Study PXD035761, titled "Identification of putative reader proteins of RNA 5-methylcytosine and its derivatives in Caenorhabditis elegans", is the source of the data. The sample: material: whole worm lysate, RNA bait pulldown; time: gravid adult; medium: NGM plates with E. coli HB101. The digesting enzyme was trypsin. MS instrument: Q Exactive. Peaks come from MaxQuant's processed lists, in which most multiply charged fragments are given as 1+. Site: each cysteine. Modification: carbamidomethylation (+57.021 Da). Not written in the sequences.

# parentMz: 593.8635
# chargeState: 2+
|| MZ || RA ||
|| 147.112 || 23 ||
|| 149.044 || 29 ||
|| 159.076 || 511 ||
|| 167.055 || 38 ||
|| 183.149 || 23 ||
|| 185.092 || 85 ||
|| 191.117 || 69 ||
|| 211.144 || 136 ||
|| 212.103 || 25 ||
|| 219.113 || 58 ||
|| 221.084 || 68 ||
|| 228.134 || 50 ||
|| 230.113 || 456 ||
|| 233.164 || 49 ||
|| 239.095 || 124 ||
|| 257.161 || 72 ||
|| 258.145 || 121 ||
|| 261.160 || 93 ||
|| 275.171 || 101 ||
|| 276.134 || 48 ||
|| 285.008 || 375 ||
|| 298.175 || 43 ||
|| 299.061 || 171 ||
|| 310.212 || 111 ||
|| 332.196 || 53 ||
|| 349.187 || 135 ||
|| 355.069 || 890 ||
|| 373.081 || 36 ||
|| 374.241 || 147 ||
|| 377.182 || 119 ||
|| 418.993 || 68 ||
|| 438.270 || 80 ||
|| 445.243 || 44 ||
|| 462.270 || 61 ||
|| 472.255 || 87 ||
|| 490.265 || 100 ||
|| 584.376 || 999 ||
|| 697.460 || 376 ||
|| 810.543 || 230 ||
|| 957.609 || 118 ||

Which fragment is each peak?
y1 = 147.112, y2 = 275.171, y3 = 374.241, y5 = 584.376, y6 = 697.460, y7 = 810.543, y8 = 957.609, b2 = 159.076, b3 = 230.113, b4 = 377.182, b5 = 490.265, y2-18 = 257.161, y2-17 = 258.145, b3-18 = 212.103, b5-18 = 472.255, a4 = 349.187, a5 = 462.270, internal-IP-28 = 183.149, internal-AF-28 = 191.117, internal-IP = 211.144, internal-AF = 219.113, internal-VQ = 228.134, internal-FL-28 = 233.164, internal-FL = 261.160, internal-GAF = 276.134, internal-PLV = 310.212, internal-AFL = 332.196, internal-PLVQ = 438.270

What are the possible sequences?
TGAFLIPLVQK - firm

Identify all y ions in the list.
y1, y2, y3, y5, y6, y7 and y8.

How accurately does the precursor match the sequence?
The m/z should be 593.8633 in theory, so the error is +0.3 ppm.